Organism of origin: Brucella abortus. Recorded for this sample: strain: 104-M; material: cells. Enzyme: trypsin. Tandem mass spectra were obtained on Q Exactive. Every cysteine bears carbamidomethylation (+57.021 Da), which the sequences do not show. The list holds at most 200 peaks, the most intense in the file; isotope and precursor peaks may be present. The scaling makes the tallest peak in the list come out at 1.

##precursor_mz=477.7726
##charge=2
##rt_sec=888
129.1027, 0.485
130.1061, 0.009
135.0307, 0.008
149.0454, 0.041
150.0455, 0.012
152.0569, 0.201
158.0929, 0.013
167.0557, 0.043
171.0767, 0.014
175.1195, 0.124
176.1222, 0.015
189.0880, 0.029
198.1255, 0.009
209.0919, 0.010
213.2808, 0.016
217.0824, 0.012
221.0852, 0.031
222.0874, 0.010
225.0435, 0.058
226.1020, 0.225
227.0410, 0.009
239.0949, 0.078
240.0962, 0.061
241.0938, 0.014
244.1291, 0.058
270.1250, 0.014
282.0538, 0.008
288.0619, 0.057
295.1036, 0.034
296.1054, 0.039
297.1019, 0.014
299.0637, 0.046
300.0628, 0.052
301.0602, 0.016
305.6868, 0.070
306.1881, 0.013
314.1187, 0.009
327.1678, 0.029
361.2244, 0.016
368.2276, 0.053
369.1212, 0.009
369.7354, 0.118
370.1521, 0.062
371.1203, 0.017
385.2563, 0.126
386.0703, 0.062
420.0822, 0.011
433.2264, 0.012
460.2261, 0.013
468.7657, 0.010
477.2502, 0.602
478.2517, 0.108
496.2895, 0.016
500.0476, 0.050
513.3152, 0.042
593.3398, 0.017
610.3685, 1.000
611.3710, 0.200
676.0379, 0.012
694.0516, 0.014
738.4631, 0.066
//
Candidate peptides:
1. TDKPQPLR, high
Calculated monoisotopic mass: 953.5294 Da | Precursor mass error: +1.3 ppm | Explained intensity: 44% | Backbone bonds with an ion: 5 of 7 | Protein match: Purine nucleoside phosphorylase (BruAb1_1519, Q57BY7) | Location: 2-9
Identified fragments: 158.0929 = y1-NH3 | 175.1195 = y1 | 176.1222 = y1 isotope | 189.0880 = a2 | 217.0824 = b2 | 244.1291 = int. DK | 305.6868 = y5++ | 306.1881 = y5++ isotope | 327.1678 = b3-H2O | 361.2244 = y6-NH3++ | 368.2276 = y3-NH3 | 369.7354 = y6++ | 385.2563 = y3 | 468.7657 = precursor-H2O++ | 496.2895 = y4-NH3 | 513.3152 = y4 | 593.3398 = y5-NH3 | 610.3685 = y5 | 611.3710 = y5 isotope | 738.4631 = y6